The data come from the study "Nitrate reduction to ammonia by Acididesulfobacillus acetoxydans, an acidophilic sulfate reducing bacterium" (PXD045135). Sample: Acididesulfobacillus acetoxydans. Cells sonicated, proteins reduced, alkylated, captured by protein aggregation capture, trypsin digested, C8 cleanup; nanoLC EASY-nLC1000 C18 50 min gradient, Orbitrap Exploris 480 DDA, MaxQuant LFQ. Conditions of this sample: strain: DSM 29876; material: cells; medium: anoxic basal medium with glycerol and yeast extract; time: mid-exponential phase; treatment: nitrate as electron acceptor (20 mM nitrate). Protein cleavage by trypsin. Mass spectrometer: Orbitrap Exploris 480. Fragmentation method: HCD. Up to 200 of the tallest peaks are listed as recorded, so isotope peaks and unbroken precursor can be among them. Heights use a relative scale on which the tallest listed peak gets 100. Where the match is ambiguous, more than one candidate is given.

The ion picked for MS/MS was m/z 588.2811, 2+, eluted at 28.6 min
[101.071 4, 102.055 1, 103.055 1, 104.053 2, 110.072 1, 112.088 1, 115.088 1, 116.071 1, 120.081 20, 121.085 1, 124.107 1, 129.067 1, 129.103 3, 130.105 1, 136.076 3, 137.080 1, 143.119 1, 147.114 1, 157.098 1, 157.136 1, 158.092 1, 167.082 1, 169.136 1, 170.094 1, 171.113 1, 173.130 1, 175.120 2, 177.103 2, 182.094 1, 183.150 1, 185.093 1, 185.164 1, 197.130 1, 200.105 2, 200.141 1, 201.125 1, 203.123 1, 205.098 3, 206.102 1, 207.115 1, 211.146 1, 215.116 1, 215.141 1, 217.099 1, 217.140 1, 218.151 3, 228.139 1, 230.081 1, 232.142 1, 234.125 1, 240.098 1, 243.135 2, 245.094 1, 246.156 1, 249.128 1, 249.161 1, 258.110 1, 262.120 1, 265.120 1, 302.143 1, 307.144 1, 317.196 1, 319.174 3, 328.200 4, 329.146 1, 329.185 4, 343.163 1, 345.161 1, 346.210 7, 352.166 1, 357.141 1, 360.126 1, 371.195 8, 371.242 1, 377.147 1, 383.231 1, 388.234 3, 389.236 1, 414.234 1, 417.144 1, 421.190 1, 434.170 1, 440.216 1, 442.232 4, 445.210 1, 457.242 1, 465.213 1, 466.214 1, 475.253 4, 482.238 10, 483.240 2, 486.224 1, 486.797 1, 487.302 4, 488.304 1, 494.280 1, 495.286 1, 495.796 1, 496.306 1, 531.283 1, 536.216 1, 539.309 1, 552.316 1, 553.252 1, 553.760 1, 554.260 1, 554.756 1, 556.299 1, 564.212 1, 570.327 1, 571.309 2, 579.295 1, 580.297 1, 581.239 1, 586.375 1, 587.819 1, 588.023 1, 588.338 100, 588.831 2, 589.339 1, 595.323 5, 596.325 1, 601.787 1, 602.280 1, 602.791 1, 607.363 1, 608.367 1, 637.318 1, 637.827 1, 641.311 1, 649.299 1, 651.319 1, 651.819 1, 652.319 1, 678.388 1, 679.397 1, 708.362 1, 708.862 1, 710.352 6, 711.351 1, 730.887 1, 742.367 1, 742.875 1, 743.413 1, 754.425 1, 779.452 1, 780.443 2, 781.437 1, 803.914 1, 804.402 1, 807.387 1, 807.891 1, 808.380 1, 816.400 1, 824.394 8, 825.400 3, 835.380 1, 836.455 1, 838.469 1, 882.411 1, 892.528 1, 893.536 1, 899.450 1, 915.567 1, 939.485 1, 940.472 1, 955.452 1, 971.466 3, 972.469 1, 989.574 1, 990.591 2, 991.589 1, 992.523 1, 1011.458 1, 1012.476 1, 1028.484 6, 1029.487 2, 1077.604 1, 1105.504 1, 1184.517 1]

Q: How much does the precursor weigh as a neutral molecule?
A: Using (m/z − 1.00728) × 2, the mass is 1174.548 Da.

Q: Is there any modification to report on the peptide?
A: No modification to report.

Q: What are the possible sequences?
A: FGFNDIYSGR, 0.99

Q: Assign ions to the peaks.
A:
F immonium 120.081
y4 482.238
y7 824.394
y9 1028.484
y6 710.352
y5 595.323
Y immonium 136.076
b2 205.098
y7 isotope 825.400
y8 971.466
y3 319.174
y9 isotope 1029.487
y1 175.120
y4 isotope 483.240
a2 177.103
y6 isotope 711.351
int. FND 377.147
y5 isotope 596.325
y8 isotope 972.469
F immonium isotope 121.085
b5 581.239
y9-NH3 1011.458
int. FN 262.120
b3 352.166
y2 232.142
b5-NH3 564.212
int. GFND 434.170
Y immonium isotope 137.080
y4-NH3 465.213
R-NH3 immonium 112.088
int. NDI 343.163
int. ND 230.081
y1-NH3 158.092
y2-NH3 215.116
b2 isotope 206.102
int. FN-CO 234.125
Likely interfering peptide: MVNIAMHGHNPVLSEMVVAAAR (4+), giving y2 246.156, y3 317.196, b3 345.161, y4 388.234, y5 487.302, b10 1105.504